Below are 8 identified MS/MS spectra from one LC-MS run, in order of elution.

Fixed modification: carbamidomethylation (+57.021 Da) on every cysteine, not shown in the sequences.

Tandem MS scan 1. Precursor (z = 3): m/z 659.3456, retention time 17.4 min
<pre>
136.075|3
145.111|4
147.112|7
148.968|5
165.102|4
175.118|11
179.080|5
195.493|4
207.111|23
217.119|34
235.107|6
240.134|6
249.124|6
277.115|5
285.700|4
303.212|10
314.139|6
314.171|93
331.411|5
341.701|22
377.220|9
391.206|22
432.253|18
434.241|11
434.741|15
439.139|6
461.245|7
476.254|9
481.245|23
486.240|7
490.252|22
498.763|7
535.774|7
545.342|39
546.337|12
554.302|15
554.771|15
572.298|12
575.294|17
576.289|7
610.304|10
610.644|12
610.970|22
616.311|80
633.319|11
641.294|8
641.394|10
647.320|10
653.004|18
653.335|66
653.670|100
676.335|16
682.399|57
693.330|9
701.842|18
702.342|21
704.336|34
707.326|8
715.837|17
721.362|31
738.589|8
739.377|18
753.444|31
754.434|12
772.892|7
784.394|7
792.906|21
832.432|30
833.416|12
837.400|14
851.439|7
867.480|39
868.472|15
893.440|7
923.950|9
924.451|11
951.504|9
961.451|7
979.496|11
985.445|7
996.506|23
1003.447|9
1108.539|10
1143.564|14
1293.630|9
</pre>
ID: SFRPSEKFENAHIERK isolated at M+1
Probability correct: 0.99
Matched intensity: 56%
Order not fixed by the main ion series: S1-F2, P4-S5
Assignments:
* 147.11 = y(1)
* 207.11 = a(2)
* 235.11 = b(2)
* 249.12 = int. FE-28
* 277.12 = int. FE
* 303.21 = y(2)
* 341.70 = y(5)(2+)
* 377.22 = y(6)(2+)
* 391.21 = b(3)
* 432.25 = y(3)
* 434.24 = y(7)(2+)
* 434.74 = y(7)(2+) M+1
* 481.25 = b(8)-18(2+)
* 490.25 = b(8)(2+)
* 498.76 = y(8)(2+)
* 545.34 = y(4)
* 554.77 = b(9)(2+)
* 572.30 = y(9)(2+)
* 575.29 = b(5)
* 647.32 = b(11)(2+)
* 653.00 = parent-18(3+)
* 653.34 = parent-17(3+)
* 653.67 = parent-17(3+) M+1
* 676.34 = a(6)
* 682.40 = y(5)
* 704.34 = b(6)
* 707.33 = b(12)-17(2+)
* 715.84 = b(12)(2+)
* 753.44 = y(6)
* 784.39 = y(13)-17(2+)
* 792.91 = y(13)(2+)
* 832.43 = b(7)
* 867.48 = y(7)
* 951.50 = a(8)
* 979.50 = b(8)
* 996.51 = y(8)
* 1108.54 = b(9)
* 1293.63 = b(11)

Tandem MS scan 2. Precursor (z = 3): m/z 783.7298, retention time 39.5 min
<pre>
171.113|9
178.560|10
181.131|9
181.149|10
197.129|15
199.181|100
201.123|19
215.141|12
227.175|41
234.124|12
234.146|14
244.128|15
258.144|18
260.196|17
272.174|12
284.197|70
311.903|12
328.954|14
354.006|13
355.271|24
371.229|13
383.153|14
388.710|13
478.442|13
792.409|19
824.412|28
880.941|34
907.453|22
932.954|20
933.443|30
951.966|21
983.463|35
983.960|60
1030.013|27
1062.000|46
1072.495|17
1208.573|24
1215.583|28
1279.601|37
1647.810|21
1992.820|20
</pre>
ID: LLGVTGCPTGIAHTYM(+15.99)AEEALK isolated at M+1
Probability correct: 0.85
Alternative assignments: none of these (prob. 0.15)
Matched intensity: 49%
Order not fixed by the main ion series: T5-C7, P8-I11, H13-A20, L21-K22
Assignments:
* 199.18 = a(2)
* 227.18 = b(2)
* 258.14 = int. GVT
* 260.20 = y(2)
* 284.20 = b(3)
* 371.23 = int. LGVT
* 792.41 = y(15)-64(2+)
* 824.41 = y(15)(2+)
* 983.46 = y(18)(2+)
* 983.96 = y(18)(2+) M+1
* 1208.57 = y(10)
* 1279.60 = y(11)
* 1647.81 = y(15)

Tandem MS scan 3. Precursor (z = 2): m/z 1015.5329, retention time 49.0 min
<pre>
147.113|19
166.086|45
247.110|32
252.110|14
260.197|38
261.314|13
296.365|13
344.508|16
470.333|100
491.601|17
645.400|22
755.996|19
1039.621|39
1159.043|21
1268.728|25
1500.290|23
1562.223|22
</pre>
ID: VM(+15.99)AEDSLDLNVQEVPIIK isolated at M+1
Probability correct: 0.90
Matched intensity: 48%
Order not fixed by the main ion series: V1-M2, A3-L9, N10-V14, P15-I16
Assignments:
* 147.11 = y(1)
* 247.11 = b(2)
* 260.20 = y(2)
* 470.33 = y(4)
* 1039.62 = y(9)

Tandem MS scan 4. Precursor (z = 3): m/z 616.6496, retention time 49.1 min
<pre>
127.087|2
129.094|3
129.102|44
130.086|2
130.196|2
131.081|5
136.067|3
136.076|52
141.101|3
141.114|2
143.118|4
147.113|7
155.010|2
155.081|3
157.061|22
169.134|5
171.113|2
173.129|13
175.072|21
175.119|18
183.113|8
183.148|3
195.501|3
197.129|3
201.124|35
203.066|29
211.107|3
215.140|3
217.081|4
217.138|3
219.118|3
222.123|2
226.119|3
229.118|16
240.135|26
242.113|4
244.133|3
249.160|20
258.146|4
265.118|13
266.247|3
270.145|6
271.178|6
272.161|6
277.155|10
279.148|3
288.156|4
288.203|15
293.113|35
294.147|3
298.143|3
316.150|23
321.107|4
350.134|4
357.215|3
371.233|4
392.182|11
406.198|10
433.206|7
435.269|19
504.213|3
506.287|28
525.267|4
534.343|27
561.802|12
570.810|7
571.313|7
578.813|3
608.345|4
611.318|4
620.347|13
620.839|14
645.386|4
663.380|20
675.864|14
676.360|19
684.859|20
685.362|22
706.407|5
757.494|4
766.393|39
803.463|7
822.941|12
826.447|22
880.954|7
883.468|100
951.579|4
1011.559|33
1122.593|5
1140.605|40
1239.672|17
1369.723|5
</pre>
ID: SDLYEVEKGYEVFLR isolated at M+1
Probability correct: 0.99
Matched intensity: 75%
Order not fixed by the main ion series: S1-D2
Assignments:
* 136.08 = imm. Y
* 175.07 = a(2)
* 175.12 = y(1)
* 201.12 = int. DL-28
* 203.07 = b(2)
* 229.12 = int. DL
* 240.14 = int. EK-18
* 249.16 = int. LY-28
* 258.15 = int. EK
* 265.12 = int. YE-28
* 271.18 = y(2)-17
* 277.16 = int. LY
* 288.16 = a(3)
* 288.20 = y(2)
* 293.11 = int. YE
* 298.14 = b(3)-18
* 316.15 = b(3)
* 350.13 = int. GYE
* 357.22 = int. VEK
* 392.18 = int. DLY
* 406.20 = int. LYE
* 435.27 = y(3)
* 506.29 = y(8)(2+)
* 534.34 = y(4)
* 561.80 = y(9)-18(2+)
* 570.81 = y(9)(2+)
* 571.31 = y(9)(2+) M+1
* 620.35 = y(10)(2+)
* 663.38 = y(5)
* 675.86 = y(11)-18(2+)
* 676.36 = y(11)-17(2+)
* 684.86 = y(11)(2+)
* 685.36 = y(11)(2+) M+1
* 766.39 = y(12)(2+)
* 822.94 = y(13)(2+)
* 826.45 = y(6)
* 883.47 = y(7)
* 1011.56 = y(8)
* 1122.59 = y(9)-18
* 1140.61 = y(9)
* 1239.67 = y(10)

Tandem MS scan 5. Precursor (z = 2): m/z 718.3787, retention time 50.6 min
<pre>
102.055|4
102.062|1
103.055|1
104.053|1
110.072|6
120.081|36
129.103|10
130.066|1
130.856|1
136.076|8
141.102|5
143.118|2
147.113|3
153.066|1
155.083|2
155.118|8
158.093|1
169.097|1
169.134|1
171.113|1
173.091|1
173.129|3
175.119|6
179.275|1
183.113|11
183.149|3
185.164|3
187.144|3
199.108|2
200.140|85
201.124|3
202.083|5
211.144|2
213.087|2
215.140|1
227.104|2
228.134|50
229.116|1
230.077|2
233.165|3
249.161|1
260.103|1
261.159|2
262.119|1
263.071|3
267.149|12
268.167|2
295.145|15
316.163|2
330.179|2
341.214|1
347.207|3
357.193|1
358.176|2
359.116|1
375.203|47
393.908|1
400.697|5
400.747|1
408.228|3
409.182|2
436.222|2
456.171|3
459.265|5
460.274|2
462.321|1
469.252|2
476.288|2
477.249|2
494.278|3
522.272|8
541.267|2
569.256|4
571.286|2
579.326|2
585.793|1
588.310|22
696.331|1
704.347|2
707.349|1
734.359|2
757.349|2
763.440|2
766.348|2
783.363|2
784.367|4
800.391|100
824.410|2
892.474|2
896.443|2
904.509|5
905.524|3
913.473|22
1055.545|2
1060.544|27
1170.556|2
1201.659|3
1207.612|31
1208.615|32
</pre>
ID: NIFFIPDENLGR isolated at M+1
Probability correct: 0.99
Matched intensity: 78%
Order not fixed by the main ion series: N1-I2, P6-D7, N9-G11
Assignments:
* 102.06 = imm. E
* 120.08 = imm. F
* 143.12 = int. LG-28
* 158.09 = y(1)-17
* 171.11 = int. LG
* 175.12 = y(1)
* 183.15 = int. IP-28
* 200.14 = a(2)
* 211.14 = int. IP
* 213.09 = int. PD
* 228.13 = b(2)
* 233.17 = int. IF-28
* 261.16 = int. IF
* 267.15 = int. FF-28
* 295.15 = int. FF
* 347.21 = a(3)
* 357.19 = b(3)-18
* 358.18 = b(3)-17
* 375.20 = b(3)
* 400.70 = y(7)(2+)
* 408.23 = int. IFF
* 456.17 = int. PDEN
* 459.27 = y(4)
* 494.28 = a(4)
* 522.27 = b(4)
* 569.26 = int. PDENL
* 571.29 = y(5)-17
* 588.31 = y(5)
* 783.36 = y(7)-17
* 784.37 = y(7)-17 M+1
* 800.39 = y(7)
* 896.44 = y(8)-17
* 913.47 = y(8)
* 1060.54 = y(9)
* 1207.61 = y(10)
* 1208.62 = y(10) M+1

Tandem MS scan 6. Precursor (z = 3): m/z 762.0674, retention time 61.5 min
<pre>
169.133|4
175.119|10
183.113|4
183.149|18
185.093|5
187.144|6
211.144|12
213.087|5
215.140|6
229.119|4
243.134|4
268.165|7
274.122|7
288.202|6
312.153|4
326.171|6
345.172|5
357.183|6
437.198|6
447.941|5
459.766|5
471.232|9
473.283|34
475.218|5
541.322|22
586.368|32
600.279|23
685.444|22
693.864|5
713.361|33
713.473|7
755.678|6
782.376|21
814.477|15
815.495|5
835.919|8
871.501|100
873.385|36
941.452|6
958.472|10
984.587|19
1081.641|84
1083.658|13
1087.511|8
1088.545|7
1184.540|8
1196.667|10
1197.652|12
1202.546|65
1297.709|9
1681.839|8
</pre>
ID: DRQAELCITDPIGEVLGQIR isolated at M+1
Probability correct: 0.99
Matched intensity: 82%
Order not fixed by the main ion series: D1-A4, G17-Q18
Assignments:
* 175.12 = y(1)
* 183.15 = int. PI-28
* 185.09 = int. DP-28
* 187.14 = int. IT-28
* 211.14 = int. PI
* 213.09 = int. DP
* 215.14 = int. IT
* 229.12 = int. EV
* 243.13 = int. EL
* 268.17 = int. PIG
* 274.12 = int. LC
* 288.20 = y(2)
* 326.17 = int. DPI
* 357.18 = b(6)(2+)
* 437.20 = b(7)(2+)
* 471.23 = b(4)
* 473.28 = y(4)
* 541.32 = y(10)(2+)
* 586.37 = y(5)
* 600.28 = b(5)
* 685.44 = y(6)
* 713.36 = b(6)
* 814.48 = y(7)
* 871.50 = y(8)
* 873.39 = b(7)
* 984.59 = y(9)
* 1081.64 = y(10)
* 1087.51 = b(9)
* 1184.54 = b(10)-18
* 1196.67 = y(11)
* 1202.55 = b(10)
* 1297.71 = y(12)

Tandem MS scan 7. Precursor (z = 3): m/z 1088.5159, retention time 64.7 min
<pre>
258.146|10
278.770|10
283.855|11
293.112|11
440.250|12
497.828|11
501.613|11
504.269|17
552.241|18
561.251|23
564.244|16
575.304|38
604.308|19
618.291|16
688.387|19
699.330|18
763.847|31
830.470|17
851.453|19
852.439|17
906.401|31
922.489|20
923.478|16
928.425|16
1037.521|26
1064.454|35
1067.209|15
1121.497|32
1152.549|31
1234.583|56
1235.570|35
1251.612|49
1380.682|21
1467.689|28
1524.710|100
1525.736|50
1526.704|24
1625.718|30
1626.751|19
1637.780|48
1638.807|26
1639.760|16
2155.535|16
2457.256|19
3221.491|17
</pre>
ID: TM(+15.99)SREDAVSAGLYEVIGSEVDDAYIAEVEK isolated at M+1
Probability correct: 0.99
Matched intensity: 61%
Order not fixed by the main ion series: T1-V8, S9-A10, S18-E19, E27-K30
Assignments:
* 258.15 = y(2)-18
* 293.11 = int. YE
* 504.27 = y(4)
* 552.24 = b(11)-18(2+)
* 561.25 = b(11)(2+)
* 575.30 = y(5)
* 688.39 = y(6)
* 699.33 = b(13)(2+)
* 763.85 = b(14)(2+)
* 851.45 = y(7)
* 906.40 = b(8)
* 922.49 = y(8)
* 1037.52 = y(9)
* 1064.45 = b(10)
* 1121.50 = b(11)
* 1152.55 = y(10)
* 1234.58 = b(12)
* 1251.61 = y(11)
* 1467.69 = y(13)
* 1524.71 = y(14)
* 1526.70 = b(14)
* 1637.78 = y(15)

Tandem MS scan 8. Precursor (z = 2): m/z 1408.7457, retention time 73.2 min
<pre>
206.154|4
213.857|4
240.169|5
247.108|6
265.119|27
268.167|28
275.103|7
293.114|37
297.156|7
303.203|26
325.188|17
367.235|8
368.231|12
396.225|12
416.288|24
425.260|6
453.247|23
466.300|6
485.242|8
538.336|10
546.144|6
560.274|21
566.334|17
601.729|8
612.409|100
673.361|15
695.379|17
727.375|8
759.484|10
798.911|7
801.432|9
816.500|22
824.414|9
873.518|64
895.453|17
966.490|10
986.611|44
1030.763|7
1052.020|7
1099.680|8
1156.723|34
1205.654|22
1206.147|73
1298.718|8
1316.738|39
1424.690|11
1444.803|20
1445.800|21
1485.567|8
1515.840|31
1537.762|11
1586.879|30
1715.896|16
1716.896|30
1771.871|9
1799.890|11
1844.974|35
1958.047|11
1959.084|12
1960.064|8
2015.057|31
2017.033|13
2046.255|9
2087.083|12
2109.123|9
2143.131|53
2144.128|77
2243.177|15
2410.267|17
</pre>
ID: EYIPAVGAGIEEAAQCGILGGFPVLGVK isolated at M+1
Probability correct: 0.99
Matched intensity: 75%
Order not fixed by the main ion series: E1-Y2, P4-V6, G7-A8, P23-V24, G26-K28
Assignments:
* 265.12 = a(2)
* 268.17 = int. PAV
* 275.10 = b(2)-18
* 293.11 = b(2)
* 303.20 = y(3)
* 325.19 = int. PAVG
* 367.24 = int. PVLG
* 396.23 = int. PAVGA
* 416.29 = y(4)
* 453.25 = int. PAVGAG
* 485.24 = b(4)-18
* 612.41 = y(6)
* 673.36 = b(6)
* 759.48 = y(7)
* 816.50 = y(8)
* 873.52 = y(9)
* 986.61 = y(10)
* 1099.68 = y(11)
* 1156.72 = y(12)
* 1205.65 = y(25)(2+)
* 1206.15 = y(25)(2+) M+1
* 1316.74 = y(13)
* 1444.80 = y(14)
* 1445.80 = y(14) M+1
* 1515.84 = y(15)
* 1586.88 = y(16)
* 1715.90 = y(17)
* 1716.90 = y(17) M+1
* 1844.97 = y(18)
* 1958.05 = y(19)
* 2015.06 = y(20)
* 2143.13 = y(22)
* 2144.13 = y(22) M+1
* 2410.27 = y(25)

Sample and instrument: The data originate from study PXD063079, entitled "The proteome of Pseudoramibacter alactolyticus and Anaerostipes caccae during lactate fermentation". The study covers Anaerostipes caccae and Pseudoramibacter alactolyticus. Recorded for this sample: material: cells; time: mid-exponential phase. The sample was digested using trypsin. The instrument was Q Exactive, and the fragmentation method was HCD.